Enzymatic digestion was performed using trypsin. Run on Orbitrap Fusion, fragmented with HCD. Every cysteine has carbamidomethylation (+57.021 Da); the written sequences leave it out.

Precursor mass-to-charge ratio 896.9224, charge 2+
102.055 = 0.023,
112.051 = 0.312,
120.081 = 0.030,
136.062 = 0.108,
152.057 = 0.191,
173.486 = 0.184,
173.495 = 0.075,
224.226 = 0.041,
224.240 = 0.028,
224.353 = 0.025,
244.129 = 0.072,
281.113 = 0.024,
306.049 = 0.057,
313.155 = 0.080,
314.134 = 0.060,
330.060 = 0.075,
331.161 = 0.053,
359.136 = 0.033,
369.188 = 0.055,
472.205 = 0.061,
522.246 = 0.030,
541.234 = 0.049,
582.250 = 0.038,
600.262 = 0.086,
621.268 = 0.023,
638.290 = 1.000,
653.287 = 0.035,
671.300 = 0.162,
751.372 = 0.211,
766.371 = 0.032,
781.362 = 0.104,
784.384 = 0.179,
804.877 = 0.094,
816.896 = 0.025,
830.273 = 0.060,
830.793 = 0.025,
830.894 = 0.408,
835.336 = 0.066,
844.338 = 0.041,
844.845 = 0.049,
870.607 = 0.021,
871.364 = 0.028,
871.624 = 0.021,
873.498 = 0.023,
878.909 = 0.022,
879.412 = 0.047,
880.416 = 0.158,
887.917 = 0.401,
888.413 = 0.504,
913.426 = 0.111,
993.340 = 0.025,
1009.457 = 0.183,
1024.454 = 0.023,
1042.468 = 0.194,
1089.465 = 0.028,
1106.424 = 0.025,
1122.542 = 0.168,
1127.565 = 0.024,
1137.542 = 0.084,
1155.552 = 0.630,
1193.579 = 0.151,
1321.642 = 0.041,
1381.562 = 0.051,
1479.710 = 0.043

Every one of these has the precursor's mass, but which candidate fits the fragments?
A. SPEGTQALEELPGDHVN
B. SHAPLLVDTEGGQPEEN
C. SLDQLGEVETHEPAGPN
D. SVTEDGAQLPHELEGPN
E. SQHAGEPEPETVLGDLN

Answer: A

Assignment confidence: 0.99
Ions assigned: 102.055 -> imm E | 314.134 -> b3+ | 369.188 -> y3+ | 472.205 -> b5+ | 541.234 -> y5+ | 582.250 -> b6-H2O+ | 600.262 -> b6+ | 621.268 -> y6-NH3+ | 638.290 -> y6+ | 653.287 -> b7-H2O+ | 671.300 -> b7+ | 751.372 -> y7+ | 766.371 -> b8-H2O+ | 781.362 -> b15++ | 784.384 -> b8+ | 804.877 -> y15++ | 830.894 -> b16++ | 880.416 -> y8+ | 887.917 -> precursor-H2O++ | 888.413 -> precursor-NH3++ | 913.426 -> b9+ | 1009.457 -> y9+ | 1024.454 -> b10-H2O+ | 1042.468 -> b10+ | 1122.542 -> y10+ | 1127.565 -> a11+ | 1137.542 -> b11-H2O+ | 1155.552 -> b11+ | 1193.579 -> y11+ | 1321.642 -> y12+ | 1479.710 -> y14+